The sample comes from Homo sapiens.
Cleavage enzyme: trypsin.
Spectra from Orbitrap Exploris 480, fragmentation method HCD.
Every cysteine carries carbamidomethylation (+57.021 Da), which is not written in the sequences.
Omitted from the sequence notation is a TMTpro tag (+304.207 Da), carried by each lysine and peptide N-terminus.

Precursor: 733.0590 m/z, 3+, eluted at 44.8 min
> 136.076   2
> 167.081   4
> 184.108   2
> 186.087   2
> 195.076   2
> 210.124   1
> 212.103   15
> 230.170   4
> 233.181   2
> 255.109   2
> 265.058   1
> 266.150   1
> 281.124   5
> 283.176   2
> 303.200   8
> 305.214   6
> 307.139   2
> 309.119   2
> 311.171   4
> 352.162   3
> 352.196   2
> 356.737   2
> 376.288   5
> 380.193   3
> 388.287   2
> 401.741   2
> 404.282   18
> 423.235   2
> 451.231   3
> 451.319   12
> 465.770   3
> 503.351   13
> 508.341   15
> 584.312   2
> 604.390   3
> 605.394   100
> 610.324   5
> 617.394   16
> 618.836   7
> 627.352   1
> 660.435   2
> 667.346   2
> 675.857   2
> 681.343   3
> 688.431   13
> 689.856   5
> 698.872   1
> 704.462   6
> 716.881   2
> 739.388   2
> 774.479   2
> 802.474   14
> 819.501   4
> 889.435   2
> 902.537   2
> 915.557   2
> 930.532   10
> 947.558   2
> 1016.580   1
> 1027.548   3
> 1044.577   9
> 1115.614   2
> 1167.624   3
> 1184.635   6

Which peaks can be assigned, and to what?
int(PN-CO): 184.108
int(NA): 186.087
int(PN): 212.103
int(S[Phospho]P): 265.058
y3²⁺: 303.200
whole tag: 305.214
int(PNV): 311.171
a1: 376.288
b1: 404.282
y1: 451.319
b2: 503.351
y2: 508.341
y3: 605.394
b3: 617.394
a4: 660.435
b4: 688.431
y4: 704.462
a5: 774.479
b5: 802.474
a6: 902.537
y6: 915.557
b6: 930.532
a7: 1016.580
b7-NH3: 1027.548
b7: 1044.577
b8: 1115.614
b9-H3PO4: 1184.635

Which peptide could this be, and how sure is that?
VVNANQNAS[Phospho]PNVPGK [0.99]

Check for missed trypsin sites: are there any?
Missed sites: 0.